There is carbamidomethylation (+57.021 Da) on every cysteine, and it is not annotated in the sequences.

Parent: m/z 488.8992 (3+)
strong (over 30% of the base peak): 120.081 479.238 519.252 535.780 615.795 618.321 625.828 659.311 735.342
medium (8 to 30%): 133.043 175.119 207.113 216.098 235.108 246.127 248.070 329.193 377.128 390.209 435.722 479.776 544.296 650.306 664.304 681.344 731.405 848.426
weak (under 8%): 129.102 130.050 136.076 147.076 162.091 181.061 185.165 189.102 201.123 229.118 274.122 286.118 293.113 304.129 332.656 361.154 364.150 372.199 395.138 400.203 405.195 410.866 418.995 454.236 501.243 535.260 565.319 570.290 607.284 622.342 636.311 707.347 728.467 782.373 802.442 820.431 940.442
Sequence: FSCISACGPRPGR
Conf.: 99%
Could also be: nothing close
Modified residues: only the fixed ones; Chemical formula: C60H97N21O18S2; Calculated monoisotopic mass: 1463.6762 Da; Error: -0.3 ppm; Explained intensity: 60%; Cleavages seen: 8 of 12; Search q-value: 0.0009; Specificity: one end was not made by the enzyme; Stretches of unproven order: C7-R10, P11-G12
Fragment assignments: y1 at 175.119; y3 at 329.193; y7(2+) at 400.203; y8(2+) at 435.722; y9(2+) at 479.238; y10(2+) at 535.780; y11(2+) at 615.795; y11(3+) at 410.866; y12(2+) at 659.311; b2 at 235.108; b3 at 395.138; y5-NH3 at 565.319; y6-NH3 at 622.342; y7-NH3 at 782.373; y9-NH3 at 940.442; y11-NH3(2+) at 607.284; y12-H2O(2+) at 650.306; b3-H2O at 377.128; a2 at 207.113; internal IS at 201.123; internal CI-CO at 246.127; internal SC at 248.070; internal CI at 274.122; internal SCI at 361.154; imm. F at 120.081; imm. C(cam) at 133.043

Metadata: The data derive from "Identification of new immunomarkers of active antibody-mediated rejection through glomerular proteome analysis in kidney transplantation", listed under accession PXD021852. Material from Homo sapiens was analysed. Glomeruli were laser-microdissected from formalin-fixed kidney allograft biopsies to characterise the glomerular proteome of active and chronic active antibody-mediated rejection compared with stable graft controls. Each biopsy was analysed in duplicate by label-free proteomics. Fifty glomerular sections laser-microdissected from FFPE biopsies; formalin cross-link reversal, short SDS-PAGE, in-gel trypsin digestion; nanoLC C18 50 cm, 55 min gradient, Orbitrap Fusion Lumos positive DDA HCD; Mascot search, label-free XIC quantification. Recorded for this sample: material: laser-microdissected glomeruli from FFPE kidney allograft biopsy. The proteins were cleaved with trypsin. Spectrometer: Orbitrap Fusion Lumos.